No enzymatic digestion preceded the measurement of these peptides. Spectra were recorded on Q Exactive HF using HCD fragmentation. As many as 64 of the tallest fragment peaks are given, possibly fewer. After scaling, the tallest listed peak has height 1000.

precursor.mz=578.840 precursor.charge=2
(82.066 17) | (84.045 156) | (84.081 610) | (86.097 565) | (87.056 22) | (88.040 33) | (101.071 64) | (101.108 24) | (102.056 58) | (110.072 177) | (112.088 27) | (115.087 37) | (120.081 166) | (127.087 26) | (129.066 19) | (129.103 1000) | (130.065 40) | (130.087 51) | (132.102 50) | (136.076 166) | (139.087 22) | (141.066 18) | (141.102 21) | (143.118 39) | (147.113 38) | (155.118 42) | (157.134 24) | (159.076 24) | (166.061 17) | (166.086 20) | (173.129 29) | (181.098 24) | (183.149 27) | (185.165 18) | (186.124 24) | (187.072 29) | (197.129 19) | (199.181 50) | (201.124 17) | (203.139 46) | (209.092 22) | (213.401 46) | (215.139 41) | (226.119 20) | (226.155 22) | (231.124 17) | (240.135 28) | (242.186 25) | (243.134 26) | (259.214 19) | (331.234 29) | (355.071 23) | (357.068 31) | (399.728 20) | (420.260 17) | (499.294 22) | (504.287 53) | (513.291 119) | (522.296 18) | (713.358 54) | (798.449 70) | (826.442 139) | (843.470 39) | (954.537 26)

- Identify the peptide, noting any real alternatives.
  #1 GELREQLKAL - near certain, 98%

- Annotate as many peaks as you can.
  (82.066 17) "none" | (84.045 156) "immonium E-H2O" | (84.081 610) "immonium K-NH3" | (86.097 565) "immonium L/I" | (87.056 22) "none" | (88.040 33) "none" | (101.071 64) "immonium Q" | (101.108 24) "immonium K" | (102.056 58) "immonium E" | (110.072 177) "none" | (112.088 27) "immonium R-NH3" | (115.087 37) "none" | (120.081 166) "none" | (127.087 26) "none" | (129.066 19) "none" | (129.103 1000) "none" | (130.065 40) "none" | (130.087 51) "none" | (132.102 50) "y1" | (136.076 166) "none" | (139.087 22) "none" | (141.066 18) "none" | (141.102 21) "none" | (143.118 39) "none" | (147.113 38) "none" | (155.118 42) "none" | (157.134 24) "none" | (159.076 24) "a2" | (166.061 17) "none" | (166.086 20) "none" | (173.129 29) "none" | (181.098 24) "none" | (183.149 27) "none" | (185.165 18) "none" | (186.124 24) "none" | (187.072 29) "b2" | (197.129 19) "none" | (199.181 50) "none" | (201.124 17) "none" | (203.139 46) "y2" | (209.092 22) "none" | (213.401 46) "none" | (215.139 41) "none" | (226.119 20) "none" | (226.155 22) "none" | (231.124 17) "none" | (240.135 28) "none" | (242.186 25) "none" | (243.134 26) "none" | (259.214 19) "none" | (331.234 29) "y3" | (355.071 23) "none" | (357.068 31) "none" | (399.728 20) "none" | (420.260 17) "y7-H2O 2+" | (499.294 22) "none" | (504.287 53) "b9-H2O 2+" | (513.291 119) "b9 2+" | (522.296 18) "none" | (713.358 54) "b6" | (798.449 70) "a7" | (826.442 139) "b7" | (843.470 39) "none" | (954.537 26) "b8"

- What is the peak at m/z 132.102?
  The peak at m/z 132.102 is assigned to y1, which represents the last residue (L), charge 1+.

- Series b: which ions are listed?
  b2, b6, b7, b8 and b9.

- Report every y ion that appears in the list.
  y1, y2 and y3.

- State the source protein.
  Protein bicaudal D homolog 2 (BICD2, Q8TD16), residues 447 to 456.